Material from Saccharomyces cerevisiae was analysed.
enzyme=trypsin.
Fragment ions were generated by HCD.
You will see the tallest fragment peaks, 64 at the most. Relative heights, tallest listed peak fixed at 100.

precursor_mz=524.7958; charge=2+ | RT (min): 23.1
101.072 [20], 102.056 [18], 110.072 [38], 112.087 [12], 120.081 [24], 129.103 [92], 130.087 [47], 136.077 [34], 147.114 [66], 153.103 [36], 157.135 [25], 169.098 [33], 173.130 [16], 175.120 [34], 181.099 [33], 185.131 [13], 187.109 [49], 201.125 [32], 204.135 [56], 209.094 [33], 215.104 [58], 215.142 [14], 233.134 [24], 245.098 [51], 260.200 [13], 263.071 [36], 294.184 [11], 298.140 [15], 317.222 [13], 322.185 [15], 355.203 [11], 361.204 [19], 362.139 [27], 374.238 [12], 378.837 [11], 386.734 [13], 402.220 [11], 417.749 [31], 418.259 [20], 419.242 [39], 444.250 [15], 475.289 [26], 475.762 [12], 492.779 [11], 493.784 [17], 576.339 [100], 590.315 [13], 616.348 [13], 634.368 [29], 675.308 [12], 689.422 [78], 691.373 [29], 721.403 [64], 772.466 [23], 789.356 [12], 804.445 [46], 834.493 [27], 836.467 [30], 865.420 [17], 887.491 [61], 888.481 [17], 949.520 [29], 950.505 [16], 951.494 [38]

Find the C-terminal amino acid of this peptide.
Arginine, written R.

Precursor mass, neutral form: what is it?
From (m/z − 1.00728) × 2 we get 1047.577 Da.

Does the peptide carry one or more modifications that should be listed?
No.

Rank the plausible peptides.
VDLSSKPFR (confidence 99%)

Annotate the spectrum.
imm(R-NH3) at 112.087; imm(F) at 120.081; y1 at 175.120; a2 at 187.109; b2 at 215.104; y2 at 322.185; b7-H2O++ at 355.203; y6++ at 361.204; y3-NH3 at 402.220; y7++ at 417.749; y3 at 419.242; y5 at 634.368; y6 at 721.403; y7 at 834.493; y8 at 949.520
Further peaks fit a co-eluting peptide: VDM[Oxidation]ITGTLGK [z=2] - y1 at 147.114; y2 at 204.135; y3 at 317.222; b3 at 362.139; y5 at 475.289; y6 at 576.339; y7 at 689.422